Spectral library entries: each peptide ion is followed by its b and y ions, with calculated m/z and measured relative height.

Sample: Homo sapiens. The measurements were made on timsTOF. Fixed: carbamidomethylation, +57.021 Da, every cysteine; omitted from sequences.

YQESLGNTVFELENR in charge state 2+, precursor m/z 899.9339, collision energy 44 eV
* 289.162|56 "y2"
* 292.129|64 "b2"
* 418.204|82 "y3"
* 421.172|67 "b3"
* 508.204|100 "b4"
* 531.289|18 "y4"
* 621.288|32 "b5"
* 660.331|94 "y5"
* 678.309|23 "b6"
* 792.352|31 "b7"
* 807.400|44 "y6"
* 906.468|49 "y7"
* 1007.516|25 "y8"
* 1121.559|29 "y9"
* 1178.580|29 "y10"
* 1291.664|12 "y11"
* 1378.696|29 "y12"
* 1381.663|37 "b12"
* 1507.739|43 "y13"

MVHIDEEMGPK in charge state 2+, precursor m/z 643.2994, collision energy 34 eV
* 244.166|42 "y2"
* 301.187|57 "y3"
* 368.175|100 "b3"
* 432.228|31 "y4"
* 481.259|27 "b4"
* 561.270|46 "y5"
* 690.313|16 "y6"
* 805.340|91 "y7"
* 854.371|24 "b7"
* 918.424|62 "y8"
* 985.412|30 "b8"
* 1042.433|5 "b9"
* 1055.483|27 "y9"

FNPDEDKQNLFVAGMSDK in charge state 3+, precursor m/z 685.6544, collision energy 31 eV
* 262.119|46 "b2"
* 349.172|47 "y3"
* 474.198|6 "b4"
* 480.212|62 "y4"
* 537.234|32 "y5"
* 603.241|10 "b5"
* 608.271|59 "y6"
* 669.348|43 "y12++"
* 707.339|34 "y7"
* 718.268|30 "b6"
* 853.896|66 "b15++"
* 854.408|43 "y8"
* 897.412|28 "b16++"
* 897.422|100 "y16++"
* 954.925|37 "b17++"
* 967.492|15 "y9"
* 1088.464|58 "b9"
* 1201.548|34 "b10"
* 1209.593|28 "y11"

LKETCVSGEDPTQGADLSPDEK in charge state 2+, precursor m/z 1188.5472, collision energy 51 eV
* 276.155|59 "y2"
* 488.235|55 "y4"
* 575.267|90 "y5"
* 688.351|86 "y6"
* 731.376|100 "b6"
* 803.378|36 "y7"
* 1119.499|87 "b10"
* 1257.596|14 "y12"

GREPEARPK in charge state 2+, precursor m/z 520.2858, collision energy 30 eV
* 214.130|89 "b2"
* 343.172|61 "b3"
* 471.304|66 "y4"
* 569.268|67 "b5"
* 600.346|100 "y5"
* 697.399|29 "y6"
* 826.442|43 "y7"

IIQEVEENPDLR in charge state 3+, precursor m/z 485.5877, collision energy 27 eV
* 486.243|33 "y8++"
* 550.765|32 "y9++"
* 614.794|75 "y10++"
* 671.336|100 "y11++"

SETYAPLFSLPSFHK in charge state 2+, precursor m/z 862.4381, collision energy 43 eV
* 217.082|36 "b2"
* 318.130|80 "b3"
* 431.240|100 "y3"
* 552.230|41 "b5"
* 615.325|45 "y5"
* 649.283|79 "b6"
* 728.409|83 "y6"
* 815.441|37 "y7"
* 962.509|43 "y8"
* 1172.646|35 "y10"

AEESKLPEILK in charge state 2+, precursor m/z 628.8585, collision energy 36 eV
* 417.162|53 "b4"
* 502.324|41 "y4"
* 545.257|35 "b5"
* 599.376|100 "y5"
* 658.341|64 "b6"
* 712.460|40 "y6"
* 840.555|72 "y7"
* 884.436|53 "b8"
* 927.587|25 "y8"
* 997.520|50 "b9"
* 1056.630|23 "y9"
* 1110.604|27 "b10"

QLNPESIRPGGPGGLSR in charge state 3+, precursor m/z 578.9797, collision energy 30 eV
* 242.150|11 "b2"
* 356.193|18 "b3"
* 399.217|17 "y9++"
* 432.257|19 "y4"
* 477.267|8 "y10++"
* 489.278|14 "y5"
* 533.809|14 "y11++"
* 577.325|30 "y12++"
* 586.331|9 "y6"
* 623.831|16 "b12++"
* 641.847|15 "y13++"
* 643.352|20 "y7"
* 690.373|100 "y14++"
* 700.374|28 "y8"
* 747.395|36 "y15++"
* 782.404|12 "b7"
* 797.426|9 "y9"
* 803.937|15 "y16++"
* 1066.612|6 "y11"

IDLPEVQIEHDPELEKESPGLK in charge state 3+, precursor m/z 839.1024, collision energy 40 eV
* 229.118|84 "b2"
* 414.271|77 "y4"
* 439.255|30 "b4"
* 500.787|81 "y9++"
* 501.303|47 "y5"
* 568.298|45 "b5"
* 613.835|72 "y11++"
* 630.346|87 "y6"
* 667.366|96 "b6"
* 671.348|54 "y12++"
* 739.878|100 "y13++"
* 758.441|99 "y7"
* 795.425|35 "b7"
* 804.399|76 "y14++"
* 860.941|72 "y15++"
* 887.483|52 "y8"
* 908.509|63 "b8"
* 924.971|69 "y16++"
* 943.481|57 "b16++"
* 974.505|83 "y17++"
* 1000.567|44 "y9"
* 1039.026|76 "y18++"
* 1051.518|63 "b18++"
* 1087.552|64 "y19++"
* 1144.094|18 "y20++"
* 1185.097|65 "b21++"
* 1201.608|76 "y21++"
* 1226.663|11 "y11"

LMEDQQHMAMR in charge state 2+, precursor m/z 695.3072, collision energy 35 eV
* 377.197|100 "y3"
* 617.260|62 "b5"
* 645.296|52 "y5"
* 773.355|49 "y6"
* 882.377|45 "b7"
* 901.413|33 "y7"
* 1084.455|17 "b9"
* 1145.483|47 "y9"

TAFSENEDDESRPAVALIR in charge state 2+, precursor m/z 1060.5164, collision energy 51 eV
* 650.278|94 "b6"
* 739.482|100 "y7"
* 894.348|18 "b8"
* 982.616|69 "y9"
* 1009.375|67 "b9"

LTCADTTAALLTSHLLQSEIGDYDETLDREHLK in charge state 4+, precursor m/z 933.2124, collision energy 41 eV
* 570.804|47 "y9++"
* 628.318|100 "y10++"
* 682.399|89 "y5"
* 795.873|93 "y13++"
* 1018.487|14 "b10"
* 1081.024|88 "y18++"
* 1137.566|63 "y19++"
* 1140.601|47 "y9"
* 1206.095|69 "y20++"
* 1249.612|89 "y21++"
* 1356.677|34 "y23++"

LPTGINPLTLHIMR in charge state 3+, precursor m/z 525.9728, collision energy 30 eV
* 211.144|29 "b2"
* 306.159|39 "y2"
* 369.213|38 "b4"
* 419.243|40 "y3"
* 442.263|31 "y7++"
* 490.789|96 "y8++"
* 547.811|100 "y9++"
* 556.302|66 "y4"
* 596.340|54 "b6"
* 604.353|41 "y10++"
* 632.863|43 "y11++"
* 669.386|71 "y5"
* 683.387|59 "y12++"
* 693.393|12 "b7"
* 731.914|52 "y13++"
* 770.434|97 "y6"
* 883.518|33 "y7"
* 980.571|30 "y8"
* 1094.614|13 "y9"
* 1264.719|24 "y11"